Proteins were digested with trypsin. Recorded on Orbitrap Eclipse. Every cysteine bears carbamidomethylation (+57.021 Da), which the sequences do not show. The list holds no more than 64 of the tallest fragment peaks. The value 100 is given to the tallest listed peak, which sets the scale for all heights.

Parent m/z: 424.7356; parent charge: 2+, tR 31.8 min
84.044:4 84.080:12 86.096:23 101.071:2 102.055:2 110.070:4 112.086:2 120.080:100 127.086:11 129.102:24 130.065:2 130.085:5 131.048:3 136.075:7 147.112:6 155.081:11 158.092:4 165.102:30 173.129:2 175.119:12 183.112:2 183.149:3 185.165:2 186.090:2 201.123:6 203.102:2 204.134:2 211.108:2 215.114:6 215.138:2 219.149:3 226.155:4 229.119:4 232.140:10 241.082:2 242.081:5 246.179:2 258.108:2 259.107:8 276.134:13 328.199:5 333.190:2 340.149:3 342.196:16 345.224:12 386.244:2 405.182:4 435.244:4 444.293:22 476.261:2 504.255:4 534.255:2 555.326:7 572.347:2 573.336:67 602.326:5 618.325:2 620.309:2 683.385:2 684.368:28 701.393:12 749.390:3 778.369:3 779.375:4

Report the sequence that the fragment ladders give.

The precursor ion at m/z 424.7356 carries charge 2+, so its neutral mass is 847.457 Da.

y series read C-terminus first; origin at water plus a proton (19.018):
y1 175.119: +156.101 = R
y2 232.140: +57.021 = G
y3 345.224: +113.084 = L/I
y4 444.293: +99.069 = V
y5 573.336: +129.043 = E
y6 701.393: +128.057 = Q
Difference between MH+ and the last y ion: 147.07 = F

The peptide FQEVLGR is the match, with a theoretical mass of 847.455 Da. The ladders do not distinguish L from I.

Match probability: 0.99
Fragment assignments: 84.044 immonium E-H2O, 86.096 immonium L/I, 101.071 immonium Q, 102.055 immonium E, 112.086 immonium R-NH3, 120.080 immonium F, 158.092 y1-NH3, 175.119 y1, 201.123 internal EV-CO, 211.108 internal EV-H2O, 215.114 y2-NH3, 229.119 internal EV, 232.140 y2, 258.108 internal QE, 259.107 b2-NH3, 276.134 b2, 328.199 y3-NH3, 342.196 y6-H2O²⁺, 345.224 y3, 444.293 y4, 555.326 y5-H2O, 573.336 y5, 683.385 y6-H2O, 684.368 y6-NH3, 701.393 y6